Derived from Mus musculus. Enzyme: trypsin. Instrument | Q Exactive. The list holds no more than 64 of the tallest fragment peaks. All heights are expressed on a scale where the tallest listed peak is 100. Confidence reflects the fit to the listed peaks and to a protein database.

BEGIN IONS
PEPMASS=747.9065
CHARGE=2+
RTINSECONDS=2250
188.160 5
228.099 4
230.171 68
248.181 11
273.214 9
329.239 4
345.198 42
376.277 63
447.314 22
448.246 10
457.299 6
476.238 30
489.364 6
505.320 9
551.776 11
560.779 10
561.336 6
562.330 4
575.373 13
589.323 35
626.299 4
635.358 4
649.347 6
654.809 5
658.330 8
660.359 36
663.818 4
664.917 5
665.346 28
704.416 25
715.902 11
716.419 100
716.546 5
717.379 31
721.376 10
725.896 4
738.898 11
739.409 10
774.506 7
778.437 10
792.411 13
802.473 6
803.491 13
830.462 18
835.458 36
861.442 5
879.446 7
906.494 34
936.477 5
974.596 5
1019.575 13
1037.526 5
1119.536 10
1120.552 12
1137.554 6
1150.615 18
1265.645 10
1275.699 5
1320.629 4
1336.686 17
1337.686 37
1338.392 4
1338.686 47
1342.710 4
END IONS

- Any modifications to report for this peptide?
  Yes, it has a TMT 6/10/11-plex tag on the N-terminus, carbamidomethylation on C7 and a TMT 6/10/11-plex tag on K9.

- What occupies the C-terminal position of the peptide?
  Lysine, i.e. K.

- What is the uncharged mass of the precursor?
  Evaluating 2 × (m/z − 1.00728) gives 1493.798 Da.

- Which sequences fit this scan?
  (tmt)-DMLAGIC(cam)EK(tmt)
Reliability: 0.99

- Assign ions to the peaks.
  {"376.277": "y1", "505.320": "y2", "665.346": "y3", "778.437": "y4", "835.458": "y5", "906.494": "y6", "1019.575": "y7", "1150.615": "y8", "345.198": "b1", "476.238": "b2", "589.323": "b3", "660.359": "b4", "717.379": "b5", "830.462": "b6", "1119.536": "b8", "448.246": "a2", "802.473": "a6", "738.898": "precursor-18^2+", "230.171": "intact tag"}